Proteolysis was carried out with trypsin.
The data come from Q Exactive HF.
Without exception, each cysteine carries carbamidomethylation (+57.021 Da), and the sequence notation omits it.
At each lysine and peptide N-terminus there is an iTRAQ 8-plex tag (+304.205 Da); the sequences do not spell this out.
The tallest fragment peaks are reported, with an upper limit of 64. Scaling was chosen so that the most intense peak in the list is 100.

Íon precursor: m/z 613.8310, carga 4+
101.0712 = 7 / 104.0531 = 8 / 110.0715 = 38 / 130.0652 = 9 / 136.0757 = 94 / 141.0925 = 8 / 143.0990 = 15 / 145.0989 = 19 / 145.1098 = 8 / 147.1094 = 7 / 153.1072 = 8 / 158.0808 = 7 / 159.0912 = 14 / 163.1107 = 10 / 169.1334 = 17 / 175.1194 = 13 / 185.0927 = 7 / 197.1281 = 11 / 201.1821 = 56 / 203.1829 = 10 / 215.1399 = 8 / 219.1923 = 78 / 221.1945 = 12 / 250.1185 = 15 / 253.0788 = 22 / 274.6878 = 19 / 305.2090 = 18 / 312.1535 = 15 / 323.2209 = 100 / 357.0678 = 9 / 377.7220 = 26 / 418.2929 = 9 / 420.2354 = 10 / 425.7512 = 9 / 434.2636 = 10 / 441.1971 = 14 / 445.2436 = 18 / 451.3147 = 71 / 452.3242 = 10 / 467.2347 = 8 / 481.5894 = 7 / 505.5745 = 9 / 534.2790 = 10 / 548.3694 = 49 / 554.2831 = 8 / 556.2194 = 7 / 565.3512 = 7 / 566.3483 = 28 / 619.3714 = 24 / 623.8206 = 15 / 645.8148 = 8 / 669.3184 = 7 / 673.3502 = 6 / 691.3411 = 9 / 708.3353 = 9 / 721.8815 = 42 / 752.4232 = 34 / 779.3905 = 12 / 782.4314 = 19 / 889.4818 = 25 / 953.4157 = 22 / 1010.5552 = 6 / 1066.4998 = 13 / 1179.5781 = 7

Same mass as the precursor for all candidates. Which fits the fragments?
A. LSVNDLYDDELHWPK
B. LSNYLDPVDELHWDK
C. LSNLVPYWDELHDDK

Answer B: LSNYLDPVDELHWDK. How many b and y ions match? 4 for A, 14 for B and 4 for C.

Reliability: confident
Peak labels: 110.0715: H immonium | 136.0757: Y immonium | 159.0912: W immonium | 305.2090: tag ion | 312.1535: DPV internal | 418.2929: b1 | 441.1971: PVDE internal | 445.2436: y4(2+) | 451.3147: y1 | 481.5894: y9(3+) | 554.2831: PVDEL internal | 566.3483: y2 | 619.3714: b3 | 623.8206: y7(2+) | 673.3502: y8(2+) | 691.3411: PVDELH internal | 721.8815: y9(2+) | 752.4232: y3 | 779.3905: y10(2+) | 782.4314: b4 | 889.4818: y4 | 1010.5552: b6